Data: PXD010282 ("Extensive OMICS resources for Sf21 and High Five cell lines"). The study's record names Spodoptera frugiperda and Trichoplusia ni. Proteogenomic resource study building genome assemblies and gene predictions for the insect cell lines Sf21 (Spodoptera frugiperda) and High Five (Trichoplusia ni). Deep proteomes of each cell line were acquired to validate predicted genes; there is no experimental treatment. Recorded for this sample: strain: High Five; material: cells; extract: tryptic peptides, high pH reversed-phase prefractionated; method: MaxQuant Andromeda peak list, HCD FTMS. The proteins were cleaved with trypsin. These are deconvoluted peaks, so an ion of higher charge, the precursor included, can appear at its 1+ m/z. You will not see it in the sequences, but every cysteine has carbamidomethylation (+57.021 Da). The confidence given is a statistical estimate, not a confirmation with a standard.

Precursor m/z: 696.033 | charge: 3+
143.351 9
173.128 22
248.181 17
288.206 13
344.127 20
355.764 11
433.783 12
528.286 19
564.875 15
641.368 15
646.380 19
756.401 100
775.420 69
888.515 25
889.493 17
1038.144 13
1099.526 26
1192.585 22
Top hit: SRGNIIDPMDVIEGITLDK, probability 0.90
Modified residues: none
Formula: C89H152N24O31S
Bonds covered: 7 of 18
Protein: valine--tRNA ligase (LOC113505078, A0A7E5WSX0)
Protein positions: 588-606
Organism: Trichoplusia ni
Observed mass: 2085.077 Da
Stretches of unproven order: S1-I5, P8-D10, G14-K19
Assignments:
143.351 9 n/a
173.128 22 n/a
248.181 17 n/a
288.206 13 n/a
344.127 20 internal-DPM
355.764 11 n/a
433.783 12 n/a
528.286 19 b5
564.875 15 n/a
641.368 15 b6
646.380 19 y6
756.401 100 b7
775.420 69 y7
888.515 25 y8
889.493 17 n/a
1038.144 13 n/a
1099.526 26 b10
1192.585 22 n/a